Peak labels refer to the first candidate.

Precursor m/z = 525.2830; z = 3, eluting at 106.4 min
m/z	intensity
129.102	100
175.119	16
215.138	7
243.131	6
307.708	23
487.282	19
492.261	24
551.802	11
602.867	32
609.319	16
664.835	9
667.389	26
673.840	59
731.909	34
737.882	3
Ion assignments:
* 175.119 = y(1)
* 307.708 = y(5) 2+
* 487.282 = y(8) 2+
* 551.802 = y(9) 2+
* 609.319 = y(10) 2+
* 673.840 = y(11) 2+
* 737.882 = y(12) 2+
* 492.261 = y(12) 3+
* 664.835 = y(11)-H2O 2+
Shortlist:
1. VKEN(deam)EPFDVALRR 99%
Elemental formula: C69H112N20O22; Intensity explained: 47%; Bonds covered: 7 of 12; Protein match: Small ribosomal subunit protein bS21 (rpsU, P0A165); Protein positions: 6-18; Organism: Pseudomonas putida; Neutral mass: 1572.827 Da; Order taken from the database: P6-D8, V9-R12

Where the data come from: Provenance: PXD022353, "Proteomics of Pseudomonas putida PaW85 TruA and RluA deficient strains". The material is from Pseudomonas putida KT2440. For digestion, trypsin was used. Instrument | LTQ Orbitrap XL.